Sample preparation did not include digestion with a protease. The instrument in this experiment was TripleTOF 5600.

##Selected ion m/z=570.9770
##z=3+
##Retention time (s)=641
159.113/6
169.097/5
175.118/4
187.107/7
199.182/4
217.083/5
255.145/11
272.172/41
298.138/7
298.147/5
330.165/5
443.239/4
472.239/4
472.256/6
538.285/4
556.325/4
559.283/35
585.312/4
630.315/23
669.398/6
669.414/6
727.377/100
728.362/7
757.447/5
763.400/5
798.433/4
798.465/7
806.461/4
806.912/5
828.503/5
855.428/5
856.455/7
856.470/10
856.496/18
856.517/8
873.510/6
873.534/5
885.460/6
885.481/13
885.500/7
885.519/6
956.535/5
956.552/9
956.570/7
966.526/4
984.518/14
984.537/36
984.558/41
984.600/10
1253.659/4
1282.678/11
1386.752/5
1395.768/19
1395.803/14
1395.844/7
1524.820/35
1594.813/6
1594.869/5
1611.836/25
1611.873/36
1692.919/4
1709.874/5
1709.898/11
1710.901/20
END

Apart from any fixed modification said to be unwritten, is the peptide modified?
No modifications to list.

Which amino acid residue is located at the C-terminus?
R = arginine.

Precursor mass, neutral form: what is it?
Applying (m/z − 1.00728) × 3 yields 1709.909 Da.

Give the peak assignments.
| m/z | ion |
|---|---|
| 159.11 | a2+ |
| 169.10 | b2-H2O+ |
| 175.12 | y1+ |
| 187.11 | b2+ |
| 217.08 | internal-SE |
| 255.15 | y2-NH3+ |
| 272.17 | y2+ |
| 298.14 | b3-H2O+ |
| 330.17 | internal-SEL |
| 443.24 | internal-RSAQ |
| 472.26 | y4+ |
| 559.28 | y5+ |
| 585.31 | y11++ |
| 630.32 | y6+ |
| 727.38 | y7+ |
| 855.43 | y8+ |
| 856.50 | b8+ |
| 956.55 | a9+ |
| 966.53 | b9-H2O+ |
| 984.54 | b9+ |
| 1282.68 | y12+ |
| 1395.77 | y13+ |
| 1524.82 | y14+ |
| 1594.81 | y15-NH3+ |
| 1611.84 | y15+ |
| 1710.90 | prec+ |

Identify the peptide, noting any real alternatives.
VSELLRSAQPASAEPR
Assignment confidence: 99%